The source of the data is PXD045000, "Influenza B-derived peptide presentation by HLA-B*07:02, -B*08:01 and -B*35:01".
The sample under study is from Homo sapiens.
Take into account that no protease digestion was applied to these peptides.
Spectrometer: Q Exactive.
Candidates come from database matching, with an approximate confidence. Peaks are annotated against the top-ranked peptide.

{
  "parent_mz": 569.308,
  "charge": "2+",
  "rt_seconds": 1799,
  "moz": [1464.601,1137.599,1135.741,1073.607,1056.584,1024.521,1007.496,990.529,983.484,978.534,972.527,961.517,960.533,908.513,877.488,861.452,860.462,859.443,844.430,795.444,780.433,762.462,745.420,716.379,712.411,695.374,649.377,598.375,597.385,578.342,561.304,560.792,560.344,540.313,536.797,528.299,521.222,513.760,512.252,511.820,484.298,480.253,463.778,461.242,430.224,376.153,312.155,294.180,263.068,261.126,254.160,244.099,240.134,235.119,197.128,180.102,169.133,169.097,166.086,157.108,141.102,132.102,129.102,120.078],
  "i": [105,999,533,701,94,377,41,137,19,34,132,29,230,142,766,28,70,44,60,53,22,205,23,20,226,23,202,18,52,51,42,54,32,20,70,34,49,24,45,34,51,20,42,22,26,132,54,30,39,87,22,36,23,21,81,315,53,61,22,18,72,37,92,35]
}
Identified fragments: {"y1": 166.09, "y2": 294.18, "y4": 578.34, "y5": 649.38, "y6": 762.46, "y7": 877.49, "y8": 1024.52, "b2": 261.13, "b3": 376.15, "b6": 716.38, "b7": 844.43, "b8": 972.53, "y7-17": 860.46, "y8-17": 1007.50, "b2-64": 197.13, "b3-64": 312.16, "b7-64": 780.43, "p-17^2": 560.79, "p": 1137.60, "internal-ARQK": 484.30, "imm(F)": 120.08}
Putative peptide: LM(ox)DLARQKF, probability 0.99
Modifications: oxidation on M2
Chemical formula: C50H84N14O14S
Share of listed intensity explained: 48%
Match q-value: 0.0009
Protein's organism: Homo sapiens
Neutral mass: 1136.601 Da